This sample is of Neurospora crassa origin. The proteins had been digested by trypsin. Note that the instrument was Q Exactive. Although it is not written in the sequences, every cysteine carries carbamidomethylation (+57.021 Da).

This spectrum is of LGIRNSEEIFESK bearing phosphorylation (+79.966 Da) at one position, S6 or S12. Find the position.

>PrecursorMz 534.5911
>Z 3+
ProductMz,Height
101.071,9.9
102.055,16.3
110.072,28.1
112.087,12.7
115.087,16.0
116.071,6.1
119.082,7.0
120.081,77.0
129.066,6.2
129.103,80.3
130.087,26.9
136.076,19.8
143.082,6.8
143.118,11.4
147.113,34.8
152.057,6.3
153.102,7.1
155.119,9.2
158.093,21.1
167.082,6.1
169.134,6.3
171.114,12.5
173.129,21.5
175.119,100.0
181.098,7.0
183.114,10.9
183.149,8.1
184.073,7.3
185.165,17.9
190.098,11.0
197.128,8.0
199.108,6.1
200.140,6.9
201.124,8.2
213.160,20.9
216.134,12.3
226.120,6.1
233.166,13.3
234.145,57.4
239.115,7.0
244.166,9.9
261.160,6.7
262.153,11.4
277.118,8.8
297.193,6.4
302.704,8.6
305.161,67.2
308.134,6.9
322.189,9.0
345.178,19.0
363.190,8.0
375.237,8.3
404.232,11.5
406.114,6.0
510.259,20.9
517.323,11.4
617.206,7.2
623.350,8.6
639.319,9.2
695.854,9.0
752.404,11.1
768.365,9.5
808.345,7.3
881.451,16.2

Site: S6. Peptide: LGIRNS(ph)EEIFESK. A fit to y2 at 234.145, y3 at 363.190 and y4 at 510.259 is obtained with S6 and not with S12.

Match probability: 0.99
Peak assignments: 102.055 -> imm(E), 112.087 -> imm(R-NH3), 120.081 -> imm(F), 129.103 -> y1-H2O, 130.087 -> y1-NH3, 143.118 -> a2, 147.113 -> y1, 153.102 -> b2-H2O, 171.114 -> b2, 216.134 -> y2-H2O, 234.145 -> y2, 345.178 -> y3-H2O, 363.190 -> y3, 510.259 -> y4, 623.350 -> y5, 695.854 -> y12-H3PO4(2+), 752.404 -> b7-H3PO4, 881.451 -> b8-H3PO4